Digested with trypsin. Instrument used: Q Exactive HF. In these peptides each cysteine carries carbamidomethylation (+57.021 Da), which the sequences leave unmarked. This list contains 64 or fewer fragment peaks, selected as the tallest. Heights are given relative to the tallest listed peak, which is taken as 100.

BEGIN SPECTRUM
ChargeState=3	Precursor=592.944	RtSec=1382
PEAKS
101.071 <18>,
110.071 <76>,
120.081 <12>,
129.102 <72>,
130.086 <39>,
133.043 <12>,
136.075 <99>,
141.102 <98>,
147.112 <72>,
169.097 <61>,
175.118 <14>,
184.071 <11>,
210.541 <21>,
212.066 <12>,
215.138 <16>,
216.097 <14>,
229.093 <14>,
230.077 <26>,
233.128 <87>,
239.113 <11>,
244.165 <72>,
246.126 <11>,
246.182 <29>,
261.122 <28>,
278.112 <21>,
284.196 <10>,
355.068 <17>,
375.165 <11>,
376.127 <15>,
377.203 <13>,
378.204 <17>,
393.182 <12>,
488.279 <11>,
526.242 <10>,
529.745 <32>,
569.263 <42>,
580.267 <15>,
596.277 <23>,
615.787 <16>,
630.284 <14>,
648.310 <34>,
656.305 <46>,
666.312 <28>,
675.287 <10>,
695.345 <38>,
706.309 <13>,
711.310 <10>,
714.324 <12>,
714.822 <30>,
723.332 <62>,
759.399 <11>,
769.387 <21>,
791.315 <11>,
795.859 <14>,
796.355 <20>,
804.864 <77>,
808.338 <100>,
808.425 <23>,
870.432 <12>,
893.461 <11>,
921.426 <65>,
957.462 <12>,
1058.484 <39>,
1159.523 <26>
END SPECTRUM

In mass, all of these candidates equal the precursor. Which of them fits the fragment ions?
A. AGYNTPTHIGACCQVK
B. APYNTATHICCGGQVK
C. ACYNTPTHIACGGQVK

B
Matching b and y ions: 2 for A, 15 for B and 7 for C.

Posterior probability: 0.99
Matched peaks:
mz,ion
101.071,imm(Q)
110.071,imm(H)
129.102,y1-H2O
130.086,y1-NH3
133.043,imm(C(cam))
136.075,imm(Y)
141.102,a2
147.112,y1
169.097,b2
216.097,int. NT
233.128,int. PY-CO
239.113,int. TH
246.182,y2
261.122,int. PY
278.112,int. YN
375.165,int. PYN
488.279,y5
529.745,y9++
569.263,y15+++
580.267,y10++
615.787,y11++
648.310,y6
666.312,y12++
714.324,y13-H2O++
714.822,y13-NH3++
723.332,y13++
791.315,y7-NH3
795.859,y14-H2O++
796.355,y14-NH3++
804.864,y14++
808.338,y7
921.426,y8
1058.484,y9
1159.523,y10